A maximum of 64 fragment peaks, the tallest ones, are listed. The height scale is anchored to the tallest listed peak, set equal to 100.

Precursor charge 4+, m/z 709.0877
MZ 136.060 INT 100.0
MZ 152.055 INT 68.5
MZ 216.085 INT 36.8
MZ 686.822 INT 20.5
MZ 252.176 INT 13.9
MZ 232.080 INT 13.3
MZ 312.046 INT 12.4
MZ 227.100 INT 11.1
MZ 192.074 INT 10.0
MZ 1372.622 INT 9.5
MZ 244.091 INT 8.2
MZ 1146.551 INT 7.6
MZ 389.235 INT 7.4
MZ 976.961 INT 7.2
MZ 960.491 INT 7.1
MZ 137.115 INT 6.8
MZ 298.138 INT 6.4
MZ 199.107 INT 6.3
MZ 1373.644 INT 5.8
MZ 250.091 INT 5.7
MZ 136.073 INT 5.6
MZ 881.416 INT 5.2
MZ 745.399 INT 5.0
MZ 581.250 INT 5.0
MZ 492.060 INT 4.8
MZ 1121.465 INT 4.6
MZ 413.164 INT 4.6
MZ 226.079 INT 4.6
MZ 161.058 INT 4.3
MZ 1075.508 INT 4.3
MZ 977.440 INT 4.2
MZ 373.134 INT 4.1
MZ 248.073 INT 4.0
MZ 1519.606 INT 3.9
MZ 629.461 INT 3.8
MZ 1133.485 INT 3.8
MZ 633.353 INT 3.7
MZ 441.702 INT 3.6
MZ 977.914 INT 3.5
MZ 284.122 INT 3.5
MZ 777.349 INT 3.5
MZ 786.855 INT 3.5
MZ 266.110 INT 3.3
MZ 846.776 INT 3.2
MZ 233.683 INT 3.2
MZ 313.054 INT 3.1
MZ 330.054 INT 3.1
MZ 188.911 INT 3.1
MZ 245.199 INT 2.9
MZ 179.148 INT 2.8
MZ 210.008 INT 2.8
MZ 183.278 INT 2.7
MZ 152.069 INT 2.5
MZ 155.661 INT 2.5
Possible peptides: unknown

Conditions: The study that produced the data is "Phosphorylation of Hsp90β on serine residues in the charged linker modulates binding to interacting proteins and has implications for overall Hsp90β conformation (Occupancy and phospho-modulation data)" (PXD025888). Organism of origin: Homo sapiens. Mass spectrometer: Orbitrap Fusion.